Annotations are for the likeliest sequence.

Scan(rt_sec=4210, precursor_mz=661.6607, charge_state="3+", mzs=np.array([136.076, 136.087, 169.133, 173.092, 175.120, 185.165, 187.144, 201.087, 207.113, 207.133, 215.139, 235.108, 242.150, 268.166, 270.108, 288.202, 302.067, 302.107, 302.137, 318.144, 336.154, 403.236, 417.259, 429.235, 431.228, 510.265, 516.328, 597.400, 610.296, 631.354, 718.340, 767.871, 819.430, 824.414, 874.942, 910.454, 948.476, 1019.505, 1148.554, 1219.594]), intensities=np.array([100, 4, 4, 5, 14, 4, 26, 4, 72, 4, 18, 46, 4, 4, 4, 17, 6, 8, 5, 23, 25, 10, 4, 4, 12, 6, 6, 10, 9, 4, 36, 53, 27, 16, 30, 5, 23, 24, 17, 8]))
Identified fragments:
136.076  imm. Y
207.113  a2
767.871  y14^2
235.108  b2
718.340  y13^2
874.942  y16^2
819.430  y7
187.144  int. TL-CO
336.154  b3
1019.505  y9
318.144  b3-H2O
948.476  y8
215.139  int. TL
1148.554  y10
824.414  y15^2
175.120  y1
431.228  b4-H2O
610.296  y11^2
1219.594  y11
516.328  y4
510.265  y9^2
302.137  int. TAE
910.454  y17^2
173.092  int. AT
201.087  int. AE
631.354  y5
417.259  y3
429.235  int. TLVD
Candidate sequences:
1) YATLVDTAEAETSDVNKR, almost certain
Modifications: none | Molecular formula: C83H135N23O33 | Calculated monoisotopic mass: 1981.9593 Da | Mass error: +0.5 ppm | Intensity explained: 89% | Bonds covered: 14 of 17 | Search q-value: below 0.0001 | Protein's organism: Liquorilactobacillus hordei | Order not shown by the fragments: D6-T7, T12-S13, N16-K17

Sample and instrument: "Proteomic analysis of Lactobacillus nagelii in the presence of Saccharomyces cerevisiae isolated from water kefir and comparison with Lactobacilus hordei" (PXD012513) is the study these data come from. Experimental condition: organism: Liquorilactobacillus hordei; strain: TMW 1.1822; material: whole culture cells; treatment: none (single culture); time: 10 hour; medium: water kefir medium. The digesting enzyme was trypsin. Data were collected with HCD fragmentation on Q Exactive HF.